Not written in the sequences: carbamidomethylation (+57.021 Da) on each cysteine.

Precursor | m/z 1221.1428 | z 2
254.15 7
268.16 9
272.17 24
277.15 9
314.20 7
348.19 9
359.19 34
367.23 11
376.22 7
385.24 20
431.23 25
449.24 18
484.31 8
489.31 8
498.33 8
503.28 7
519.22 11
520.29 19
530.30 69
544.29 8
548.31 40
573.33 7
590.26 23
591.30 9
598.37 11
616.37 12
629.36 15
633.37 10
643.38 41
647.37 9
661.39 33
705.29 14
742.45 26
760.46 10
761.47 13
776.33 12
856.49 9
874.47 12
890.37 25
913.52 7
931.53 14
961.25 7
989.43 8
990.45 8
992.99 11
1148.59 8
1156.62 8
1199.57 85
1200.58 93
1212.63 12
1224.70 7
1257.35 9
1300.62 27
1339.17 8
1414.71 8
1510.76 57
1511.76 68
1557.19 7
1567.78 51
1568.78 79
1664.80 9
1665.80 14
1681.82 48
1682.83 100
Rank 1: YLATVIVNGPLTPLVNADACPDK
Chance of being right: 99%
Mods: only the fixed ones; Molecular formula: C109H177N27O34S; Calculated monoisotopic mass: 2440.2672 Da; Mass error: +1.6 ppm; Matched intensity: 72%; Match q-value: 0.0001
Ion assignments: y11 iso1 at 1200.58 | y11 at 1199.57 | y15 iso1 at 1568.78 | b5-H2O at 530.30 | y14 iso1 at 1511.76 | y14 at 1510.76 | y15 at 1567.78 | y16 at 1681.82 | b6-H2O at 643.38 | b5 at 548.31 | y3 at 359.19 | b6 at 661.39 | y12 at 1300.62 | b7-H2O at 742.45 | b4-H2O at 431.23 | y8 at 890.37 | y5 at 590.26 | LATV internal at 385.24 | b4 at 449.24 | y16-NH3 iso1 at 1665.80 | y6 at 705.29 | b9 at 931.53 | y7 at 776.33 | parent-NH3^2 at 1212.63 | y4 at 519.22 | b7 at 760.46 | b3 at 348.19 | b8-H2O at 856.49 | b2 at 277.15 | y16-NH3 at 1664.80 | y9 at 989.43 | b12-H2O at 1224.70 | b9-H2O at 913.52

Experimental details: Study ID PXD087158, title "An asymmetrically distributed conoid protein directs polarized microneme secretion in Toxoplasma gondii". Organism of origin: Toxoplasma gondii ME49. Conditions of this sample: extract: streptavidin enrichment of biotinylated proteins, in-gel tryptic digest. The protease here was trypsin.